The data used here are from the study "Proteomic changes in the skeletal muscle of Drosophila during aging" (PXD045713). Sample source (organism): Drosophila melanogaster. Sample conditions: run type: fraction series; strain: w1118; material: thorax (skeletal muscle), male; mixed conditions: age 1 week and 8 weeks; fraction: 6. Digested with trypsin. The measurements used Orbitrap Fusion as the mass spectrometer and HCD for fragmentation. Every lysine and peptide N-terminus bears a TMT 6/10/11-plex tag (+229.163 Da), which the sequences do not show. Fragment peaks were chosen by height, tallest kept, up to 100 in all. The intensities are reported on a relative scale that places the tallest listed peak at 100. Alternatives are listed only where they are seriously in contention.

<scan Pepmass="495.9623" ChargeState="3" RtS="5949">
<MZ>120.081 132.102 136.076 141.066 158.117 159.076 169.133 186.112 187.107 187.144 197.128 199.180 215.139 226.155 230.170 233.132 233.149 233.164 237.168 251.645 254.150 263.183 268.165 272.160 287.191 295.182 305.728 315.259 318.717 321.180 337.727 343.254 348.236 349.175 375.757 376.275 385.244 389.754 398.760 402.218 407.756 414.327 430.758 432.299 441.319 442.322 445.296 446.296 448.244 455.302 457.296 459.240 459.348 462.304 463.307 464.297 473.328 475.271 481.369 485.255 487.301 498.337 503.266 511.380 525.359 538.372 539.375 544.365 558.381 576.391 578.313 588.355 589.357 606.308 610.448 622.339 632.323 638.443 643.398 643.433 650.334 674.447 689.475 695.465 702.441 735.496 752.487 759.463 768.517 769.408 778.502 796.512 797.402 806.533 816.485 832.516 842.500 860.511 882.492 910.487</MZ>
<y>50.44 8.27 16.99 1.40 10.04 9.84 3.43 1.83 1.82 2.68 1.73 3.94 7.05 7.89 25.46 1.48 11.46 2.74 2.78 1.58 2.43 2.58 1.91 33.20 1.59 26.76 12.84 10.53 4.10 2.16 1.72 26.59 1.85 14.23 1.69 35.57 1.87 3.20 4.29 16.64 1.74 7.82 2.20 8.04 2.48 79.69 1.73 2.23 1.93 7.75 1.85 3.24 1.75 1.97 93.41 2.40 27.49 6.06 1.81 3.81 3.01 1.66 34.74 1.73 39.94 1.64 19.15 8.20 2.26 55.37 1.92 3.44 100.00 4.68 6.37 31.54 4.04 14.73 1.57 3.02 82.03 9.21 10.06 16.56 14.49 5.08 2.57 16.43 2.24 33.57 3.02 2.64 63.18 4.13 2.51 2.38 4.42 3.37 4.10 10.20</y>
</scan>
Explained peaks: 463.307: y2 | 650.334: b4 | 797.402: b5 | 576.391: y3 | 120.081: F immonium | 376.275: y1 | 503.266: b3 | 769.408: a5 | 622.339: a4 | 230.170: tag ion | 402.218: b2 | 910.487: b6 | 689.475: y4 | 475.271: a3 | 882.492: a6 | 632.323: b4-H2O | 485.255: b3-H2O | 558.381: y3-H2O | 445.296: y2-H2O | 287.191: b1
Potential peptides:
* GDTFFIISK: 99%
Mods: only the fixed ones; Formula: C65[13C]8H114N12[15N]2O18; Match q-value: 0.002; Residues the ladder does not order: none